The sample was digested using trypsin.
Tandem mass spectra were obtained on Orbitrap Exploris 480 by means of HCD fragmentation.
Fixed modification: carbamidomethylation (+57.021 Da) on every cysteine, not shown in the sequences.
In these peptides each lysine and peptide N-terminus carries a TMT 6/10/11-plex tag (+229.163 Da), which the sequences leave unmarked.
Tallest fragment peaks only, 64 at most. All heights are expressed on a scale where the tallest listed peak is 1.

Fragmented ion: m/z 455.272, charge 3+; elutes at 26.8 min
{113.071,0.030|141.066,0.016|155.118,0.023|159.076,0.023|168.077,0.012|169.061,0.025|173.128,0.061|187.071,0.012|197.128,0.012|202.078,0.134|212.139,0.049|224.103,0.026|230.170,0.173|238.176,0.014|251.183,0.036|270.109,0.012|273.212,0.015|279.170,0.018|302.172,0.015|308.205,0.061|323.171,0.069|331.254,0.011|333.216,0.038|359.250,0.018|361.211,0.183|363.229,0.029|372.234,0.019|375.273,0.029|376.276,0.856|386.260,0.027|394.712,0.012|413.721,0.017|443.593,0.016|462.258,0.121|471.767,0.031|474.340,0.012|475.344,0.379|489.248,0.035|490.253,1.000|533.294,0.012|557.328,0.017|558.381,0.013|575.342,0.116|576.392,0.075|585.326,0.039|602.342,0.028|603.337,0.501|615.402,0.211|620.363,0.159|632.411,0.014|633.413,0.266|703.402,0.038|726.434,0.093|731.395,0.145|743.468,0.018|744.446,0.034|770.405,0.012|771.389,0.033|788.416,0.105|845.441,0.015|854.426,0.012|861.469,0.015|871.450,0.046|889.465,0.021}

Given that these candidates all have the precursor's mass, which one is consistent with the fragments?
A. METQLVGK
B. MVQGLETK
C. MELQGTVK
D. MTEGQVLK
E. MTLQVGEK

Best fit: C
b and y ions that find a matching peak: 3 for A, 2 for B, 11 for C, 3 for D and 5 for E.

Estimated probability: 0.99
Peak labels:
int. GT-H2O: 141.066
int. GT: 159.076
cleaved tag: 230.170
y2++: 238.176
y4-H2O++: 308.205
a1: 333.216
y1-NH3: 359.250
b1: 361.211
y5-H2O++: 372.234
y1: 376.276
a2: 462.258
y2: 475.344
b2: 490.253
y3-H2O: 558.381
a3: 575.342
y3: 576.392
b3-H2O: 585.326
b3: 603.337
y4-H2O: 615.402
y4: 633.413
a4: 703.402
b4: 731.395
y5-H2O: 743.468
y5-NH3: 744.446
b5-H2O: 770.405
b5-NH3: 771.389
b5: 788.416
a6: 861.469
b6-H2O: 871.450
b6: 889.465